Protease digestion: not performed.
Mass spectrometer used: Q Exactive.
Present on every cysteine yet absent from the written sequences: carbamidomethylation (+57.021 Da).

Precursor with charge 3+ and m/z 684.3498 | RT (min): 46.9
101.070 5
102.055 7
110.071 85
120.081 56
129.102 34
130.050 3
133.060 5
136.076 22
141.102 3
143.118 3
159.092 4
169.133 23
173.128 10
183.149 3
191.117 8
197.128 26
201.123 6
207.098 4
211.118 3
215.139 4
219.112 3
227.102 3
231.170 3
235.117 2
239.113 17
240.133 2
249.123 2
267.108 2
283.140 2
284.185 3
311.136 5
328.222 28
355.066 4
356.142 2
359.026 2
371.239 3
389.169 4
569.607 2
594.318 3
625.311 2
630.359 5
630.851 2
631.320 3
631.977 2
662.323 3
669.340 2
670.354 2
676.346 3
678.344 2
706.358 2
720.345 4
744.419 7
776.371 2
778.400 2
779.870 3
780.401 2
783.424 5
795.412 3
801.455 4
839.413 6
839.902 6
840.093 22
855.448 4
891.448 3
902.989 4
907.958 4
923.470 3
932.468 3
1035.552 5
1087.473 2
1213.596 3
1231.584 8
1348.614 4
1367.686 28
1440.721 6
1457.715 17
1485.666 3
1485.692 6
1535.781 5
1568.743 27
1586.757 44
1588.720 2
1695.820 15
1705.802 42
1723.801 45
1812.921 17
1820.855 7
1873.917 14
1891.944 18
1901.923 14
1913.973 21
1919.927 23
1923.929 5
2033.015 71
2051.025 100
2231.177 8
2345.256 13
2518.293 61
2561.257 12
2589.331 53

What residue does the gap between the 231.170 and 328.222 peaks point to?
The step is 97.052; proline (P) has residue mass 97.053 and matches it.

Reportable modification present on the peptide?
No, none.

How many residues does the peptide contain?
It has 17 residues.

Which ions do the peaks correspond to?
231.170  y2 +VL
328.222  y3 +P
594.318  y5 +EH
891.448  y8 +APE
630.359  y11^2+ +LRV
1812.921  y15
1913.973  y16 +T
239.113  b2 +HT
1457.715  b12
1586.757  b13 +E
1723.801  b14 +H
1820.855  b15 +P
1919.927  b16 +V
1568.743  b13-H2O
1705.802  b14-H2O
1901.923  b16-H2O
211.118  a2
1695.820  a14
1891.944  a16
678.344  precursor-H2O^3+
2051.025  precursor
169.133  internal-PV-CO
197.128  internal-PV
227.102  internal-PE
235.117  internal-HP
249.123  internal-TF
267.108  internal-EH
311.136  internal-FY
356.142  internal-PEE
102.055  imm E
110.071  imm H
120.081  imm F
136.076  imm Y

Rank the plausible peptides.
1) HTFYNELRVAPEEHPVL (prob. 0.99)

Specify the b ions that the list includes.
b2, b12, b13, b14, b15 and b16.

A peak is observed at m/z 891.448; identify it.
The ion y8 accounts for m/z 891.448: the last 8 residues (APEEHPVL), charge 1+.